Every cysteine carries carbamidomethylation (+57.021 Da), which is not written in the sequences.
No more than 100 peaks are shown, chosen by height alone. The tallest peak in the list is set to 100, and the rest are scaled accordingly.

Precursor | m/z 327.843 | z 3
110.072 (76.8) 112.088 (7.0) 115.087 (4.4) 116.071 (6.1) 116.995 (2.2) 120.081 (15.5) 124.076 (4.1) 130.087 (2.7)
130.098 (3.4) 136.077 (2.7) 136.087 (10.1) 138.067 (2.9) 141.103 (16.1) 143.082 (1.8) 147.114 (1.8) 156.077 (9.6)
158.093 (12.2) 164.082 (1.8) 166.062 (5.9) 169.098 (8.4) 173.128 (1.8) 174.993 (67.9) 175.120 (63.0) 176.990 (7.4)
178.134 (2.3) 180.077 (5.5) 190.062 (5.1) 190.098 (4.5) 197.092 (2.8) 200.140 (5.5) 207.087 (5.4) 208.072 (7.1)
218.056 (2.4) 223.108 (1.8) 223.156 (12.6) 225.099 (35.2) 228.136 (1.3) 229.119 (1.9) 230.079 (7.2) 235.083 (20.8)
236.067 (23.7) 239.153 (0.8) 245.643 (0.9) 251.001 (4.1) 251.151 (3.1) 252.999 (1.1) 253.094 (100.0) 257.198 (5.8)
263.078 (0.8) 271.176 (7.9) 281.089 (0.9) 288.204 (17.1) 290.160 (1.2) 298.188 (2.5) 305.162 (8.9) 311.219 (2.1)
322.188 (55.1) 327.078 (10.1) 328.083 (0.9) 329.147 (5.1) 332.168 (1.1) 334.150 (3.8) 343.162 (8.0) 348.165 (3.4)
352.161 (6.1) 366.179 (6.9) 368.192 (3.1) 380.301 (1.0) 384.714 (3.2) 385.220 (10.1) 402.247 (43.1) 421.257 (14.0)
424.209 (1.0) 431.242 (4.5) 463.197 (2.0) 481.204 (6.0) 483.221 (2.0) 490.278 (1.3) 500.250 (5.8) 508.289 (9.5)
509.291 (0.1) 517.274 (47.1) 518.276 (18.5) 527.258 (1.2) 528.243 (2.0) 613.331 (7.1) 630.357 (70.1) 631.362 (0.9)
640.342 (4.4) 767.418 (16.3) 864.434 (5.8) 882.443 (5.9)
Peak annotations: 175.120 = y1, 288.204 = y2, 402.247 = y3, 517.274 = y4, 630.357 = y5, 767.418 = y6, 882.443 = y7, 352.161 = b3, 158.093 = y1-17, 271.176 = y2-17, 385.220 = y3-17, 500.250 = y4-17, 613.331 = y5-17, 864.434 = y7-18, 197.092 = b2-18, 334.150 = b3-18, 200.140 = internal NI-28, 223.156 = internal HI-28, 225.099 = internal DH-28, 228.136 = internal NI, 229.119 = internal ID, 230.079 = internal DN, 251.151 = internal HI, 253.094 = internal DH, 343.162 = internal IDN, 366.179 = internal DHI, 481.204 = internal DHID, 110.072 = immonium H, 112.088 = immonium R-17, 518.276 = y4 isotope, 631.362 = y5 isotope
Matches:
1) VDHIDNIR	99%
Modified residues: none | Formula: C41H68N14O14 | Monoisotopic mass: 980.5039 Da | Share of listed intensity explained: 60% | Backbone bonds with an ion: 7 of 7 | Neutral mass: 980.507 Da

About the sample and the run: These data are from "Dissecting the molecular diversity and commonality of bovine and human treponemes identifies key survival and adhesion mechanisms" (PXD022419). Sample conditions: material: cell pellet. Digestion was done with trypsin. The instrument was Q Exactive.